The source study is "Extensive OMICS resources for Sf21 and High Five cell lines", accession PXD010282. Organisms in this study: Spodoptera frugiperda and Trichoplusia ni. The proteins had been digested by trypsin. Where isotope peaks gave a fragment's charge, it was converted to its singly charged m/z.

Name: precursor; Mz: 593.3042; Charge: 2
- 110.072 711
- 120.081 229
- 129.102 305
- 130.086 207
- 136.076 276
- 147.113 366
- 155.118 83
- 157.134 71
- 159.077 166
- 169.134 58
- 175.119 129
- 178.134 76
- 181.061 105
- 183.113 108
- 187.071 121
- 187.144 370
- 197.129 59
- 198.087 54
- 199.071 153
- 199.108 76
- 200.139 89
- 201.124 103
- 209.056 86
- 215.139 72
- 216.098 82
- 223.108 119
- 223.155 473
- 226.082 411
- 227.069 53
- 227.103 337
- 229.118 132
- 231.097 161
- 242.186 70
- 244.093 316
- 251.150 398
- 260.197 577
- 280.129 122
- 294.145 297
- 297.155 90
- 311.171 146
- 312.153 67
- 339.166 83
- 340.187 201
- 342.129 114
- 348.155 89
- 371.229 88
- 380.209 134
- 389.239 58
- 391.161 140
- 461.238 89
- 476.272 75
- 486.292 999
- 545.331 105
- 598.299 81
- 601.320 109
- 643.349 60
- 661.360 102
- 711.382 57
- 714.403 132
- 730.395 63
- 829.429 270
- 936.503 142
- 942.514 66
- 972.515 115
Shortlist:
1) ENIDLDPELK, 99%
Modified residues: none; Theoretical neutral mass: 1184.5925 Da; Residues the ladder does not order: E1-N2
Identified fragments:
ion	m/z
y1	147.113
y2	260.197
y3	389.239
y4	486.292
y5	601.320
y6	714.403
y7	829.429
y8	942.514
b2	244.093
y1-H2O	129.102
y1-NH3	130.086
y2-H2O	242.186
y3-H2O	371.229
b2-H2O	226.082
b2-NH3	227.069
b3-H2O	339.166
a2	216.098
internal-PEL	340.187
internal-DPE	342.129